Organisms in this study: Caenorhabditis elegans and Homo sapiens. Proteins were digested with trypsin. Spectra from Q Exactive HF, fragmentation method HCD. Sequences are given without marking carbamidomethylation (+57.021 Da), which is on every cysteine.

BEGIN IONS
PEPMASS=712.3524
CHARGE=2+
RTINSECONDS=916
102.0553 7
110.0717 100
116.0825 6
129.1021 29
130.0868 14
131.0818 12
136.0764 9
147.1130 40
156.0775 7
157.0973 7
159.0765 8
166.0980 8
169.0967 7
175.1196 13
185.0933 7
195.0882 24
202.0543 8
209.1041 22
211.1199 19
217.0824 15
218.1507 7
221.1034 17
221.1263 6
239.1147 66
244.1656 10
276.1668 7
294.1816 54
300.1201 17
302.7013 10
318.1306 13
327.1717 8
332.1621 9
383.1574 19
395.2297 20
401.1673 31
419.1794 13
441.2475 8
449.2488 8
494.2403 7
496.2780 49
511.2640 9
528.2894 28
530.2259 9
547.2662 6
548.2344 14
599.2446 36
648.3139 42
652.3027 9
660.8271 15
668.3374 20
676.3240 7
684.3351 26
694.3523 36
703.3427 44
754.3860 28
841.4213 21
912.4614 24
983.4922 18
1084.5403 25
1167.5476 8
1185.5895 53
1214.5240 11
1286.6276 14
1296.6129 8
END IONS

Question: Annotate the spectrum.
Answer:
175.1196 y1
528.2894 y5
754.3860 y7
841.4213 y8
912.4614 y9
983.4922 y10
1084.5403 y11
1185.5895 y12
1286.6276 y13
239.1147 b2
511.2640 y5-NH3
221.1034 b2-H2O
494.2403 b5-H2O
652.3027 b7-H2O
211.1199 a2
703.3427 parent-H2O^2
102.0553 Imm-E
110.0717 Imm-H

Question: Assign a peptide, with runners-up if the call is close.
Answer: HTTTAASPEPAGQR
Posterior probability: 99%

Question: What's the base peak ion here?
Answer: m/z 110.0717 represents Imm-H, namely the immonium ion of histidine.